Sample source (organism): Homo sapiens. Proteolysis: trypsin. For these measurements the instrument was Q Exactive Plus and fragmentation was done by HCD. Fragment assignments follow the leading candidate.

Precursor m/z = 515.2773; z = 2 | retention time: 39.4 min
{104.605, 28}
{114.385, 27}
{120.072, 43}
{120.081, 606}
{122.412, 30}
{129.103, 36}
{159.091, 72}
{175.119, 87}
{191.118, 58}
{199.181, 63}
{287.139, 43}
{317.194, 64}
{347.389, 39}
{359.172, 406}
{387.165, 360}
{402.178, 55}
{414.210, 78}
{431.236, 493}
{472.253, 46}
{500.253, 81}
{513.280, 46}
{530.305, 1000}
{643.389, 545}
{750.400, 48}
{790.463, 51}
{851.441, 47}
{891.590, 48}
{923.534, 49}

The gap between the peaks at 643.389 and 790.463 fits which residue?
Spacing 147.074 -> phenylalanine (F), residue mass 147.068.

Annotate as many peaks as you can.
y1 +R	175.119
y3 +AA	317.194
y4 +N	431.236
y5 +V	530.305
y6 +L	643.389
y7 +F	790.463
b4	387.165
b5 +L	500.253
y4-NH3	414.210
y5-NH3	513.280
a4	359.172
a5	472.253
imm F	120.081

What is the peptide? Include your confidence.
[Gln->pyro-Glu]-QGAFLVNAAR
ID confidence: 99%

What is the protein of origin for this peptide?
C-terminal-binding protein 2 (CTBP2, P56545), residues 263 to 272.

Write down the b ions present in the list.
b4 and b5.

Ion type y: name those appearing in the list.
y1, y3, y4, y5, y6 and y7.